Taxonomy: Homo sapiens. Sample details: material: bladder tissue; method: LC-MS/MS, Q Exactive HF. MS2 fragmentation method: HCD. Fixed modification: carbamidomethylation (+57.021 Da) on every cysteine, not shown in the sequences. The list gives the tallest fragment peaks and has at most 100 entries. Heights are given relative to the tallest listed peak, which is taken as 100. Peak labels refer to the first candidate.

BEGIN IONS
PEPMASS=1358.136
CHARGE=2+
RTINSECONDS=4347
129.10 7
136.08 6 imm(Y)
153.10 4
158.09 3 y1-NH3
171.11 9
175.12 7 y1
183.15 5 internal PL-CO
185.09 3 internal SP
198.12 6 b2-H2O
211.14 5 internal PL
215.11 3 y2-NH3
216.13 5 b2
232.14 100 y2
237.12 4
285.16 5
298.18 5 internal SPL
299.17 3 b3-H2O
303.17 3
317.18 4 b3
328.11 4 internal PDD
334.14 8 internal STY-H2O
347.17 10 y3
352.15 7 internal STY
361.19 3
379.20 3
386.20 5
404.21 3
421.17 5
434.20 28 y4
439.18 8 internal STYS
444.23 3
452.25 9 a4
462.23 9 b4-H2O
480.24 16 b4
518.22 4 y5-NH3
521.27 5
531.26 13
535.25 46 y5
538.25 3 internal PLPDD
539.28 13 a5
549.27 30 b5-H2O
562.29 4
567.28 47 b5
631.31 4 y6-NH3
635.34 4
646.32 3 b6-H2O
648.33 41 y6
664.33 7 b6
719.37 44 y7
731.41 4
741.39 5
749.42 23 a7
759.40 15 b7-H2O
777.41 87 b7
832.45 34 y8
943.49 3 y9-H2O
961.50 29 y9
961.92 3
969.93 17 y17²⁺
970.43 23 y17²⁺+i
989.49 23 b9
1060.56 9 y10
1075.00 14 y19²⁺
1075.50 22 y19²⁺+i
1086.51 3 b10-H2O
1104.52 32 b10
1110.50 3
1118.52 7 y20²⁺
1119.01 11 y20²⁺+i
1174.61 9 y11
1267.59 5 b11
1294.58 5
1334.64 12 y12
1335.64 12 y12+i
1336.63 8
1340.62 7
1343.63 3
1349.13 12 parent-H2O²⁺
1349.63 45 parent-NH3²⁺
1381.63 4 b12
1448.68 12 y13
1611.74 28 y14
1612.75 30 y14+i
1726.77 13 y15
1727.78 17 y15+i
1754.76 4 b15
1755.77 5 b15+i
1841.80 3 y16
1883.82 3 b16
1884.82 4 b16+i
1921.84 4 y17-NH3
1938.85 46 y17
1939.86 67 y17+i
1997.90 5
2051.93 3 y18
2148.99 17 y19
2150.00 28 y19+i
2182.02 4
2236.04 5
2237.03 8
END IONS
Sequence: KSTYSPLPDDYNCNVELALTSDGR, probability 99%
Molecular formula: C115H179N31O43S; Monoisotopic mass: 2714.2494 Da; Taxon: Homo sapiens